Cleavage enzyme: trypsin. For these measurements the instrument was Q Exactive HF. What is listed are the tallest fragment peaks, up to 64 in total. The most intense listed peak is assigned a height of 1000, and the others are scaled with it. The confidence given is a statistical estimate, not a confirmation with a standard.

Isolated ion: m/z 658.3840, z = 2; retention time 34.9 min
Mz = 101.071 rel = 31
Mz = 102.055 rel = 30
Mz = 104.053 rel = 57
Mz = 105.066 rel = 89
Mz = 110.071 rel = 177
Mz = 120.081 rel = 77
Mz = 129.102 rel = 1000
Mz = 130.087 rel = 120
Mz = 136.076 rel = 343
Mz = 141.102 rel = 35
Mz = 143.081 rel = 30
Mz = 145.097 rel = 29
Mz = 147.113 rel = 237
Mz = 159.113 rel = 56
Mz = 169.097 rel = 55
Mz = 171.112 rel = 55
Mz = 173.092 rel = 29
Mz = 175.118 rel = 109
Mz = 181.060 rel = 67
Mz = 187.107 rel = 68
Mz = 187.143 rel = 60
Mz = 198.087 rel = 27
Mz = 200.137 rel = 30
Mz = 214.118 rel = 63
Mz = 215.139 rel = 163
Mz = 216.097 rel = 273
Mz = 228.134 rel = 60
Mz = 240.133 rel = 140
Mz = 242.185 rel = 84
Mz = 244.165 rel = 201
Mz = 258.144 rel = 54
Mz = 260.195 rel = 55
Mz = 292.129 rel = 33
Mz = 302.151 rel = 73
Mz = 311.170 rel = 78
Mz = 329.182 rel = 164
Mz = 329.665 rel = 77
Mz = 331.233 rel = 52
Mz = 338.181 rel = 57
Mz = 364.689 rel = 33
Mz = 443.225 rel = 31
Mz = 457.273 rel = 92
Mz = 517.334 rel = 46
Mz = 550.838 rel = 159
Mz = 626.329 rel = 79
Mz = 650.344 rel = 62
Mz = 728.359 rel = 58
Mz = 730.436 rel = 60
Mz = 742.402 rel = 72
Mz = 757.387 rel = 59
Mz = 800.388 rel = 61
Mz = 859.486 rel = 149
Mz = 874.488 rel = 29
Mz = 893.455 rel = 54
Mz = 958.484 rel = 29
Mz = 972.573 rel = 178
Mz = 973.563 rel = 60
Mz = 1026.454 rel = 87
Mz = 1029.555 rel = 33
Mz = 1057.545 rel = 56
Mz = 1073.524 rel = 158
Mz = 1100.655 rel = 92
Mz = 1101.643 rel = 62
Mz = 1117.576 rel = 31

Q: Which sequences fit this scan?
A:
#1 SQKLENVSVALK	almost certain, 99%

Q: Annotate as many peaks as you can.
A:
129.102: y1-H2O
216.097: b2
147.113: y1
972.573: y9
550.838: y10^2
859.486: y8
240.133: int(SVA-H2O)
130.087: y1-NH3
457.273: b4
1100.655: y10
242.185: y2-H2O
730.436: y7
260.195: y2
258.144: int(SVA)
331.233: y3
517.334: y5
101.071: Q immonium
102.055: E immonium
198.087: b2-H2O

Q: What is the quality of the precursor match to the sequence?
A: Theoretical m/z 658.3826; mass error +2.1 ppm.

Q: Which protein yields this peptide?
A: Calponin-homology (CH) domain-containing protein (A0A7M7QGZ6), residues 92 to 103; number of other genes with the same peptide: 2.

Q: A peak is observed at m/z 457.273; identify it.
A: What appears at m/z 457.273 is b4, namely the first 4 residues (SQKL), charge 1+.